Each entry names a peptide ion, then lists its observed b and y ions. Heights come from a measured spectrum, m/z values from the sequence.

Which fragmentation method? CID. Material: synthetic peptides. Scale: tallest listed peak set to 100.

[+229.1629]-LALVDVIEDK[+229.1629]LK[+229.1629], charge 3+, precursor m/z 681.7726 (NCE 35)
343.254 ... 35.01 (b1)
376.276 ... 68.99 (y1)
414.291 ... 13.00 (b2)
423.812 ... 87.01 (y3^2+)
481.326 ... 28.00 (y4^2+)
489.360 ... 20.00 (y2)
527.375 ... 10.00 (b3)
545.847 ... 22.00 (y5^2+)
602.389 ... 4.00 (y6^2+)
626.444 ... 25.00 (b4)
651.924 ... 100.00 (y7^2+)
709.437 ... 28.00 (y8^2+)
741.471 ... 40.99 (b5)
758.971 ... 23.00 (y9^2+)
777.979 ... 29.00 (b10^2+)
815.513 ... 18.99 (y10^2+)
834.521 ... 26.00 (b11^2+)
840.539 ... 18.01 (b6)
846.618 ... 3.00 (y3)
851.032 ... 29.00 (y11^2+)
953.623 ... 9.00 (b7)
961.645 ... 4.00 (y4)
1082.666 ... 6.00 (b8)
1090.687 ... 8.00 (y5)
1197.693 ... 24.00 (b9)
1203.771 ... 3.00 (y6)
1417.867 ... 1.00 (y8)

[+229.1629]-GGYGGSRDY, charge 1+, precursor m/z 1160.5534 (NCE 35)
507.276 ... 4.00 (b3)
564.298 ... 3.00 (b4)
597.263 ... 1.00 (y5)
621.319 ... 3.00 (b5)
654.284 ... 2.00 (y6)
708.351 ... 4.00 (b6)
817.348 ... 2.00 (y7)
864.453 ... 20.00 (b7)
874.369 ... 4.00 (y8)
979.479 ... 100.00 (b8)

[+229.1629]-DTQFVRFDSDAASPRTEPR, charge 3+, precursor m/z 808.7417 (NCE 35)
272.172 ... 21.00 (y2)
345.197 ... 3.00 (b1)
488.774 ... 2.00 (b6^2+)
492.765 ... 18.99 (y9^2+)
502.262 ... 1.00 (y4)
574.303 ... 1.00 (b3)
593.794 ... 10.00 (y11^2+)
619.822 ... 15.00 (b8^2+)
651.308 ... 6.00 (y12^2+)
663.338 ... 1.00 (b9^2+)
721.372 ... 23.00 (b4)
724.842 ... 2.00 (y13^2+)
755.416 ... 3.00 (y6)
791.889 ... 5.00 (b12^2+)
835.405 ... 2.00 (b13^2+)
913.485 ... 1.00 (y8)
925.961 ... 1.00 (y16^2+)
961.982 ... 3.00 (b15^2+)
984.522 ... 5.00 (y9)
989.990 ... 2.00 (y17^2+)
1012.505 ... 3.00 (b16^2+)
1040.514 ... 6.00 (y18^2+)
1077.027 ... 100.00 (b17^2+)
1099.549 ... 1.00 (y10)
1125.553 ... 5.00 (b18^2+)
1186.581 ... 1.00 (y11)
1238.637 ... 7.00 (b8)
1440.696 ... 9.00 (b10)

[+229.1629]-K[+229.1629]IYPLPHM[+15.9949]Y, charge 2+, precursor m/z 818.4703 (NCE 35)
329.117 ... 5.00 (y2)
466.175 ... 4.00 (y3)
480.818 ... 3.00 (b4^2+)
537.360 ... 10.00 (b5^2+)
563.228 ... 37.99 (y4)
585.886 ... 5.00 (b6^2+)
587.428 ... 6.00 (b1)
654.416 ... 62.01 (b7^2+)
676.312 ... 1.00 (y5)
700.512 ... 9.00 (b2)
727.933 ... 38.99 (b8^2+)
773.365 ... 15.00 (y6)
863.576 ... 31.01 (b3)
936.428 ... 5.00 (y7)
960.628 ... 2.00 (b4)
1049.512 ... 3.00 (y8)
1073.712 ... 100.00 (b5)
1170.765 ... 2.00 (b6)
1307.824 ... 4.00 (b7)

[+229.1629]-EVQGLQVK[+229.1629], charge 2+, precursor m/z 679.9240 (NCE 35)
359.213 ... 87.01 (b1)
376.276 ... 93.02 (y1)
458.281 ... 56.98 (b2)
475.344 ... 58.01 (y2)
586.340 ... 93.02 (b3)
603.403 ... 54.00 (y3)
643.361 ... 54.98 (b4)
716.487 ... 22.00 (y4)
756.445 ... 52.00 (b5)
773.508 ... 100.00 (y5)
884.504 ... 93.02 (b6)
901.567 ... 60.01 (y6)
983.572 ... 47.00 (b7)
1000.635 ... 60.01 (y7)

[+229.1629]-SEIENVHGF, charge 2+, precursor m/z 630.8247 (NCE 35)
223.108 ... 1.00 (y2)
230.121 ... 1.00 (y4^2+)
360.167 ... 23.00 (y3)
446.245 ... 4.00 (b2)
459.235 ... 2.00 (y4)
519.775 ... 73.00 (b7^2+)
548.285 ... 58.98 (b8^2+)
559.329 ... 6.00 (b3)
573.278 ... 4.00 (y5)
688.371 ... 10.00 (b4)
802.414 ... 27.00 (b5)
815.405 ... 2.00 (y7)
901.483 ... 100.00 (b6)

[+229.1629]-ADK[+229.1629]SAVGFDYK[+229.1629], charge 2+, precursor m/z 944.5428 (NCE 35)
301.207 ... 2.00 (b1)
376.276 ... 9.00 (y1)
416.234 ... 13.00 (b2)
466.284 ... 2.00 (b5^2+)
515.818 ... 1.00 (b6^2+)
539.339 ... 99.02 (y2)
544.329 ... 1.00 (b7^2+)
654.366 ... 7.00 (y3)
675.377 ... 24.00 (b9^2+)
736.929 ... 91.99 (y9^2+)
756.909 ... 3.00 (b10^2+)
773.492 ... 10.00 (b3)
794.443 ... 10.00 (y10^2+)
801.434 ... 3.00 (y4)
858.456 ... 30.00 (y5)
860.524 ... 6.00 (b4)
931.561 ... 7.00 (b5)
957.524 ... 6.00 (y6)
1028.561 ... 3.00 (y7)
1030.630 ... 20.00 (b6)
1087.651 ... 5.00 (b7)
1115.593 ... 10.00 (y8)
1234.720 ... 4.00 (b8)
1349.747 ... 100.00 (b9)
1472.851 ... 15.00 (y9)
1512.810 ... 4.00 (b10)
1587.878 ... 1.00 (y10)

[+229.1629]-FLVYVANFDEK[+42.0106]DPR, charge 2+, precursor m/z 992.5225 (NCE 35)
377.239 ... 15.00 (b1)
490.323 ... 13.00 (b2)
557.304 ... 3.00 (y4)
589.391 ... 25.00 (b3)
686.347 ... 18.01 (y5)
752.454 ... 26.00 (b4)
801.374 ... 2.00 (y6)
851.523 ... 18.01 (b5)
922.560 ... 15.00 (b6)
948.442 ... 7.00 (y7)
1036.603 ... 5.00 (b7)
1062.485 ... 6.00 (y8)
1133.522 ... 18.99 (y9)
1183.671 ... 8.00 (b8)
1232.591 ... 10.00 (y10)
1298.698 ... 20.00 (b9)
1395.654 ... 21.00 (y11)
1427.741 ... 7.00 (b10)
1494.722 ... 8.00 (y12)
1597.846 ... 3.00 (b11)
1607.806 ... 5.00 (y13)
1712.873 ... 100.00 (b12)

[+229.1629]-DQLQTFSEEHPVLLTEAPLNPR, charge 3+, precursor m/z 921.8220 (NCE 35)
272.172 ... 3.00 (y2)
345.197 ... 5.00 (b1)
386.215 ... 3.00 (y3)
473.256 ... 5.00 (b2)
499.299 ... 1.00 (y4)
505.785 ... 1.00 (y9^2+)
562.327 ... 1.00 (y10^2+)
586.340 ... 6.00 (b3)
596.352 ... 37.01 (y5)
611.861 ... 1.00 (y11^2+)
660.388 ... 10.00 (y12^2+)
667.389 ... 40.99 (y6)
714.398 ... 18.99 (b4)
722.849 ... 93.02 (b10^2+)
728.917 ... 5.00 (y13^2+)
771.375 ... 12.00 (b11^2+)
793.438 ... 7.00 (y14^2+)
796.431 ... 25.00 (y7)
815.446 ... 12.00 (b5)
820.910 ... 52.98 (b12^2+)
857.960 ... 4.00 (y15^2+)
877.452 ... 60.99 (b13^2+)
897.479 ... 52.00 (y8)
901.476 ... 23.00 (y16^2+)
933.994 ... 26.00 (b14^2+)
962.514 ... 14.00 (b6)
975.010 ... 2.00 (y17^2+)
984.517 ... 4.00 (b15^2+)
1010.563 ... 35.01 (y9)
1025.534 ... 2.00 (y18^2+)
1049.547 ... 43.99 (b7)
1084.557 ... 40.99 (b17^2+)
1123.647 ... 33.01 (y10)
1146.105 ... 4.00 (y20^2+)
1178.589 ... 18.99 (b8)
1189.626 ... 4.00 (b19^2+)
1210.134 ... 2.00 (y21^2+)
1222.715 ... 9.00 (y11)
1295.174 ... 2.00 (b21^2+)
1307.632 ... 48.00 (b9)
1319.768 ... 100.00 (y12)
1444.691 ... 18.99 (b10)
1541.743 ... 2.00 (b11)